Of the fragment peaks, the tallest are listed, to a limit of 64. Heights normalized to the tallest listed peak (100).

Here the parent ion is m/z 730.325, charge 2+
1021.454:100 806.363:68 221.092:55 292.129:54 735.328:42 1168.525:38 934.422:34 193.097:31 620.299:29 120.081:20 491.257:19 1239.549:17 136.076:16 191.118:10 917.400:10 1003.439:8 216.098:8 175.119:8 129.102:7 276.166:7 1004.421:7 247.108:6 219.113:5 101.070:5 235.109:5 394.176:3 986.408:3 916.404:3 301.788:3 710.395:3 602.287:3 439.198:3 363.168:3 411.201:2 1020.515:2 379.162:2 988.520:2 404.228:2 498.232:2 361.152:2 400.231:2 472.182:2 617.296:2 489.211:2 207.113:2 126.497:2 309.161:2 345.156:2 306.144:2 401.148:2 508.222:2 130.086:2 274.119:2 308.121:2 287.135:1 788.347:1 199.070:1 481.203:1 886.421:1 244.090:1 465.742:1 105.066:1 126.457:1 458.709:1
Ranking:
1) GYAFSQADESQTR 99%
Mods: none
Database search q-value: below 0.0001
From protein: Phospholipid-transporting ATPase (SMACR_06469, A0A8S8ZPF4)
Protein's organism: Sordaria macrospora
Observed mass: 1458.635 Da
Interpreted peaks:
- 101.070: immonium Q
- 120.081: immonium F
- 136.076: immonium Y
- 175.119: y_1
- 191.118: int. AF-CO
- 193.097: a_2
- 207.113: int. YA-CO
- 216.098: int. SQ
- 219.113: int. AF
- 221.092: b_2
- 235.109: int. YA
- 274.119: b_3-H2O
- 276.166: y_2
- 287.135: int. SQA
- 292.129: b_3
- 306.144: int. AFS
- 345.156: int. FSQ-H2O
- 363.168: int. FSQ
- 404.228: y_3
- 411.201: a_4
- 439.198: b_4
- 458.709: y_8-H2O^2
- 491.257: y_4
- 508.222: b_5-H2O
- 602.287: y_5-H2O
- 620.299: y_5
- 735.328: y_6
- 788.347: y_7-H2O
- 806.363: y_7
- 916.404: y_8-H2O
- 917.400: y_8-NH3
- 934.422: y_8
- 1003.439: y_9-H2O
- 1004.421: y_9-NH3
- 1021.454: y_9
- 1168.525: y_10
- 1239.549: y_11

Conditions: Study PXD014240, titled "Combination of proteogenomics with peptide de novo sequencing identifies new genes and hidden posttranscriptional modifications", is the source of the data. Sample source (organism): Sordaria macrospora. Recorded for this sample: strain: R19027 (wild type); genotype: wild type; genome: PRJNA391581; material: mycelium; time: 7 days; medium: BMM liquid medium; method: trypsin digestion, pH 8. Protein cleavage by trypsin.